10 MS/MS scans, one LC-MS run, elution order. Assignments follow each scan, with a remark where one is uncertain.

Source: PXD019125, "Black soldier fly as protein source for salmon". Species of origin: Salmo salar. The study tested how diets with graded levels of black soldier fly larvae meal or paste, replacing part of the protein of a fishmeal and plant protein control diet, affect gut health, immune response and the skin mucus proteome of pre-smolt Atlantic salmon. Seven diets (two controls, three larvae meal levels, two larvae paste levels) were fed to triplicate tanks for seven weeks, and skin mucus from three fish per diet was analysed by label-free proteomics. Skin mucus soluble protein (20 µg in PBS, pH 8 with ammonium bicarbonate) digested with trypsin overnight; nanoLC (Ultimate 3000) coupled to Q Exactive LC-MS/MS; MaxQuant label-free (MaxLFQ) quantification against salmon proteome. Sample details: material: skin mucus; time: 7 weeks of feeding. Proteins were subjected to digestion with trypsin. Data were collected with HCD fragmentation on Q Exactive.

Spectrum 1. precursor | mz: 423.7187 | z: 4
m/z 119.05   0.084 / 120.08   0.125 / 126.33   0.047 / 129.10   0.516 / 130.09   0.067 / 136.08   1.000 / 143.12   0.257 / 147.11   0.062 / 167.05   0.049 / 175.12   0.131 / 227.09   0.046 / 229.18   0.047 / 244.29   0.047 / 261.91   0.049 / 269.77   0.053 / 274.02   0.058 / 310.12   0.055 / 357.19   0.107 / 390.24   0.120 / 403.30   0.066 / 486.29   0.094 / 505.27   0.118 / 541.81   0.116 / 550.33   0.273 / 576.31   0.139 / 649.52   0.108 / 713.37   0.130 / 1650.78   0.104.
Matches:
1) YSDMIKAAVHADKSR | 90%
Chemical formula: C72H118N22O23S
Theoretical neutral mass: 1690.8461 Da
Ion assignments: 136.08 = imm. Y, 576.31 = y5+, 175.12 = y1+, 713.37 = y6+, 390.24 = y3+, 505.27 = y4+, 541.81 = y10++, 357.19 = y6++

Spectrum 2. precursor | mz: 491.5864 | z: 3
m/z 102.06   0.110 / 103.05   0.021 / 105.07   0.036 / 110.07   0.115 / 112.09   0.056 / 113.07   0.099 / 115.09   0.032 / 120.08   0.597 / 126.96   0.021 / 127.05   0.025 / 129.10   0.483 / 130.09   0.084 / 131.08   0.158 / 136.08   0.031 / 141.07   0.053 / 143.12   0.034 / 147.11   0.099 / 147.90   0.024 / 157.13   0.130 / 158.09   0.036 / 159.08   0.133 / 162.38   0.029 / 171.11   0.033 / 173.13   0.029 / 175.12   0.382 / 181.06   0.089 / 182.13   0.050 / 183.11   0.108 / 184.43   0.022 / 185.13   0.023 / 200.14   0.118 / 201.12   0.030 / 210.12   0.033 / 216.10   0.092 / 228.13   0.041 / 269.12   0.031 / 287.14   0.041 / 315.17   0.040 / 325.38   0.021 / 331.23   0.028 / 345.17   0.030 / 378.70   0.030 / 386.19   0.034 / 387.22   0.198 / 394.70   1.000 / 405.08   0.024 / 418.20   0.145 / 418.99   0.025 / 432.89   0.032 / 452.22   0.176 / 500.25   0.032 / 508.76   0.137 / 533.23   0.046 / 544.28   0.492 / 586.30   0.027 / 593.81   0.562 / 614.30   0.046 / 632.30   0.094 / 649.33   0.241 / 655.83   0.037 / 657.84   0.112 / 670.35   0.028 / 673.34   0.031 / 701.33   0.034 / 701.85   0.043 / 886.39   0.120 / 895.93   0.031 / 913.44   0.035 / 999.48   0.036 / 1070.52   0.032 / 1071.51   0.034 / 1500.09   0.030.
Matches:
1) ASQVAIDVRDNER | 99%
Chemical formula: C59H101N21O23
Theoretical neutral mass: 1471.7379 Da
Ion assignments: 394.70 = y6++, 593.81 = y10++, 544.28 = y9++, 175.12 = y1+, 649.33 = y11-NH3++, 452.22 = y7++, 131.08 = a2+, 418.20 = y3+, 508.76 = y8++, 159.08 = b2+, 157.13 = internal AI-CO, 886.39 = y7-NH3+, 200.14 = internal QV-CO, 657.84 = y11++, 102.06 = imm. E, 216.10 = internal SQ, 112.09 = imm. R-NH3, 141.07 = b2-H2O+, 533.23 = y4+, 287.14 = b3+, 228.13 = internal QV, 315.17 = internal SQV, 999.48 = y8-NH3+, 158.09 = y1-NH3+, 143.12 = internal VA-CO, 386.19 = y6-NH3++, 171.11 = internal VA, 1070.52 = y9-NH3+, 500.25 = y8-NH3++, 269.12 = b3-H2O+, 345.17 = y5++, 185.13 = internal AI

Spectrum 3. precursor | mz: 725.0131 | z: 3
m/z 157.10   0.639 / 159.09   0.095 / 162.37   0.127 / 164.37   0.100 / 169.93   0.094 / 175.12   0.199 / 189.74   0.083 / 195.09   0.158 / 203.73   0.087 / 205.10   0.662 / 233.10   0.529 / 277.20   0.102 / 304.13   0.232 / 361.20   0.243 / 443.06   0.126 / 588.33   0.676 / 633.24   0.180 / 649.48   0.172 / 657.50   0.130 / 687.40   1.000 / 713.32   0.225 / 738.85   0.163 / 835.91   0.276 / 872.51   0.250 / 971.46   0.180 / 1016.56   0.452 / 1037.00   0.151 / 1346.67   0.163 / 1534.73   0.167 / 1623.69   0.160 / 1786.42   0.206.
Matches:
1) TMAAQHGMVDDGSGKVQVWR | 90%
Chemical formula: C91H145N29O29S2
Theoretical neutral mass: 2172.0204 Da
Ion assignments: 687.40 = y5+, 588.33 = y4+, 205.10 = a2+, 233.10 = b2+, 1016.56 = y9+, 835.91 = y15++, 872.51 = y7+, 361.20 = y2+, 304.13 = b3+, 175.12 = y1+, 195.09 = internal HG, 159.09 = imm. W

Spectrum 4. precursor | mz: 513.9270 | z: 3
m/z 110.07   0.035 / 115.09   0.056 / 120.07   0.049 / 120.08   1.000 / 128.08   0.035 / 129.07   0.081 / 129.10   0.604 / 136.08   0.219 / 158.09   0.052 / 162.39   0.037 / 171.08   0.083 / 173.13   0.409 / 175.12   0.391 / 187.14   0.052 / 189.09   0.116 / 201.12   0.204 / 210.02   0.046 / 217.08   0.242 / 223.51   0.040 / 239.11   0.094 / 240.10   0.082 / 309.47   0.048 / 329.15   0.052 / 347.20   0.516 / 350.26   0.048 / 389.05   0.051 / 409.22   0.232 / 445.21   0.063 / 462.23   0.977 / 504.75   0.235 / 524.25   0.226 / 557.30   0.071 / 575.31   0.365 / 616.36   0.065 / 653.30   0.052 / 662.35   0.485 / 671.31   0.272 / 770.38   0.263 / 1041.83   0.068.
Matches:
1) TDIKTDGFSLDTAR | 90%
Chemical formula: C65H106N18O25
Theoretical neutral mass: 1538.7577 Da
Ion assignments: 120.08 = imm. F, 462.23 = y4+, 347.20 = y3+, 662.35 = y6+, 173.13 = internal SL-CO, 175.12 = y1+, 575.31 = y5+, 770.38 = p++, 217.08 = b2+, 201.12 = internal SL, 189.09 = a2+, 557.30 = y5-H2O+, 329.15 = b6-NH3++, 158.09 = y1-NH3+

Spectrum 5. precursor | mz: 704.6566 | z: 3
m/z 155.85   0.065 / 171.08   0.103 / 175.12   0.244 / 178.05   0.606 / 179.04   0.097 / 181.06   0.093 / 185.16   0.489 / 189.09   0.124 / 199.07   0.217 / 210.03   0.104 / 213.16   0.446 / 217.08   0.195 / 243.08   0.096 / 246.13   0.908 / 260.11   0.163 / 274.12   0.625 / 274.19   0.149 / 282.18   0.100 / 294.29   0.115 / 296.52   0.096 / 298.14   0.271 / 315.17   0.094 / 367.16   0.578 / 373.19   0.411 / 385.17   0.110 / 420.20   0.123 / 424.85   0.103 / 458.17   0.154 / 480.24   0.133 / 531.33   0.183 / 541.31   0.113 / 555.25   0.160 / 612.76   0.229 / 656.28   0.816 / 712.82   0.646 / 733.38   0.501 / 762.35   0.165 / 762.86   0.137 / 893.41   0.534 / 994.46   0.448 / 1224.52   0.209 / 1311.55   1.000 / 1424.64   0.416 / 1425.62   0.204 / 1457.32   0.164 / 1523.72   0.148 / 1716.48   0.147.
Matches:
1) ESVC(+57.02)IVLSDDTC(+57.02)SDEKVR | 99%
Chemical formula: C84H142N24O35S2
Theoretical neutral mass: 2110.9511 Da
Ion assignments: 1311.55 = y11+, 246.13 = internal C(+57.02)I-CO, 656.28 = y11++, 712.82 = y12++, 274.12 = internal C(+57.02)I, 893.41 = y7+, 733.38 = y6+, 185.16 = internal IV-CO, 994.46 = y8+, 213.16 = internal IV, 1424.64 = y12+, 373.19 = internal VC(+57.02)I, 298.14 = b3-H2O+, 175.12 = y1+, 612.76 = y10++, 199.07 = b2-H2O+, 1224.52 = y10+, 217.08 = b2+, 531.33 = y4+, 762.35 = y13++, 260.11 = internal VC(+57.02), 555.25 = y9++, 458.17 = b4-H2O+, 274.19 = y2+, 1523.72 = y13+, 189.09 = a2+, 315.17 = y5-NH3++

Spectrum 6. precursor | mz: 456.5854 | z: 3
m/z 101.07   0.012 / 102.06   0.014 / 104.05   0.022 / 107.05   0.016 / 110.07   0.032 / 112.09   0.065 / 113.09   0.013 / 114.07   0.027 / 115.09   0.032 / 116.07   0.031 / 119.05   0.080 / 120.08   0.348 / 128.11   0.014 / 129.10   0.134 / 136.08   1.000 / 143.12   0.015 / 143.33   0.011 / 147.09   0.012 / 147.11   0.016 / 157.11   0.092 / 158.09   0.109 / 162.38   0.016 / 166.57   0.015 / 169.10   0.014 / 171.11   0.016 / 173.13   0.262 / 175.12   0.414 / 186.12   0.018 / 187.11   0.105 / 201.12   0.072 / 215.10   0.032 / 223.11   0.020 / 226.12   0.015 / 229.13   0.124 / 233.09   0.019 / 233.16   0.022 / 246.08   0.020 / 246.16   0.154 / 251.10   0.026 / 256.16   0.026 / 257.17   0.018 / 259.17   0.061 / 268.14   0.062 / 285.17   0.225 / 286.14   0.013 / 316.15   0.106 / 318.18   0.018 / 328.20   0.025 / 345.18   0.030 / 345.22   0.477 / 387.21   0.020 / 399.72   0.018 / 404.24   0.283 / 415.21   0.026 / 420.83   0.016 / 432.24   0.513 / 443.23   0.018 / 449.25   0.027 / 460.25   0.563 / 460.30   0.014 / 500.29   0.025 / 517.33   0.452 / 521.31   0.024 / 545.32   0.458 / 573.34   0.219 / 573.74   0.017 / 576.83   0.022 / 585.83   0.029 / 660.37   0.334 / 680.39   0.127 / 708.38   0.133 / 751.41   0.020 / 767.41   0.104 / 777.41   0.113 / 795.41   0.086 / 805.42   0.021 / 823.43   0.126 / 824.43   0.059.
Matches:
1) RQFIYSLDVAR | 99%
Chemical formula: C62H98N18O17
Theoretical neutral mass: 1366.7357 Da
Ion assignments: 136.08 = imm. Y, 460.25 = y4+, 432.24 = b3+, 345.22 = y3+, 545.32 = b4+, 517.33 = a4+, 175.12 = y1+, 120.08 = imm. F, 660.37 = y6+, 404.24 = a3+, 173.13 = internal SL-CO, 285.17 = b2+, 573.34 = y5+, 246.16 = y2+, 708.38 = b5+, 680.39 = a5+, 823.43 = y7+, 229.13 = y2-NH3+, 777.41 = b6-H2O+, 158.09 = y1-NH3+, 316.15 = internal SLD, 187.11 = internal DV-CO, 767.41 = a6+, 157.11 = y1-H2O+, 795.41 = b6+, 201.12 = internal SL, 112.09 = imm. R-NH3, 268.14 = b2-NH3+, 215.10 = internal DV, 251.10 = internal YS, 415.21 = b3-NH3+, 328.20 = y3-NH3+, 805.42 = y7-H2O+, 223.11 = internal YS-CO, 233.09 = internal YS-H2O, 443.23 = y4-NH3+, 257.17 = a2+, 171.11 = internal VA, 143.12 = internal VA-CO, 286.14 = internal DVA, 113.09 = imm. R-NH3 13C, 101.07 = imm. Q

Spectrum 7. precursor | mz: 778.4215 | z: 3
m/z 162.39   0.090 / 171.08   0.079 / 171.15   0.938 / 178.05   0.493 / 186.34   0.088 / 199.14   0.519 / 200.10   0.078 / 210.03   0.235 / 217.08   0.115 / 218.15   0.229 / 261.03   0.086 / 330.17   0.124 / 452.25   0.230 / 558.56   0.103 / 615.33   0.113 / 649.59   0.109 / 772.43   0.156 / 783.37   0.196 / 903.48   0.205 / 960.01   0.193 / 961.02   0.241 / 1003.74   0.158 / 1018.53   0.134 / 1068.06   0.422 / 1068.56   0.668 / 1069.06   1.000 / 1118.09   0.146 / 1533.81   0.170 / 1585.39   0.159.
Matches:
1) VVTDLALRTPGKEAVAMESFAK | 90%
Chemical formula: C103H173N27O32S
Theoretical neutral mass: 2332.2461 Da
Ion assignments: 1069.06 = y20++ 13C2, 171.15 = a2+, 1068.56 = y20++ 13C, 199.14 = b2+, 1068.06 = y20++, 452.25 = y4+, 218.15 = y2+, 903.48 = y17++, 783.37 = y7+, 330.17 = internal TDL, 217.08 = internal TD

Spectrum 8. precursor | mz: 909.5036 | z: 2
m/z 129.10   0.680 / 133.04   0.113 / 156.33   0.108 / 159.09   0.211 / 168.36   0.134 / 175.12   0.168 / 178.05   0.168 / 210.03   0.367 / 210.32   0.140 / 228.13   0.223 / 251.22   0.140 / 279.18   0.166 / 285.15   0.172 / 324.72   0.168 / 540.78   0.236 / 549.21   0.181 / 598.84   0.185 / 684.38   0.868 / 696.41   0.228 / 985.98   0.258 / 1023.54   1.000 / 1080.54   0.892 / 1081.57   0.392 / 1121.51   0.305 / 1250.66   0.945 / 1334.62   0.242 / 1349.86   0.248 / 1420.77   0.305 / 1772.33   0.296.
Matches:
1) GLGGIGLGLGPGGQPINANR | 90%
Chemical formula: C78H132N26O24
Theoretical neutral mass: 1816.9908 Da
Ion assignments: 1023.54 = y10+, 1250.66 = y13+, 1080.54 = y11+, 684.38 = y6+, 1420.77 = y15+, 540.78 = y11++, 228.13 = b3+, 285.15 = b4+, 175.12 = y1+

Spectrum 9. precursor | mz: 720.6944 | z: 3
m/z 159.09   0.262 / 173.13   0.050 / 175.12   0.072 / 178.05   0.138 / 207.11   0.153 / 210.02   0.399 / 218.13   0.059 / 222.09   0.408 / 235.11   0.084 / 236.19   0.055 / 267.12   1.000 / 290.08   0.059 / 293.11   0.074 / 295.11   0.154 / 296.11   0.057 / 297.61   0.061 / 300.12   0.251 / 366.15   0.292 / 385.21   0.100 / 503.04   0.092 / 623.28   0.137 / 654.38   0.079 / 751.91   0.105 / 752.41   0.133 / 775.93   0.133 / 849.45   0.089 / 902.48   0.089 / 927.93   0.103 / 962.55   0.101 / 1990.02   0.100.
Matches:
1) MYAYEPSDIKLLLSNM(+15.99)QK | 90%
Chemical formula: C96H154N22O30S2
Theoretical neutral mass: 2159.0643 Da
Ion assignments: 267.12 = a2+, 366.15 = b3+, 300.12 = internal PSD, 295.11 = b2+, 623.28 = y5+, 751.91 = y13++, 849.45 = y7+, 654.38 = internal PSDIKL

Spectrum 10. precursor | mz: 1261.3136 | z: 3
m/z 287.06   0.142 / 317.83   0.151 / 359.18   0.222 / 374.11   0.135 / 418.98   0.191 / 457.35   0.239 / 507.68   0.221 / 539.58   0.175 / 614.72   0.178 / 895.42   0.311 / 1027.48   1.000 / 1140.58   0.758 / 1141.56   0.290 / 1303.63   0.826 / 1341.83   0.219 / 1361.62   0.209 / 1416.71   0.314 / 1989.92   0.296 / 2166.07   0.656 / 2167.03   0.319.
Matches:
1) NLMFKDSAQKLVQLPTTTDSFLYLGAEYMSTIR | 60%
2) another sequence or form | 40%
Ion assignments: 1027.48 = y9+, 1303.63 = y11+, 1140.58 = y10+, 2166.07 = y19+, 1416.71 = y12+, 359.18 = b3+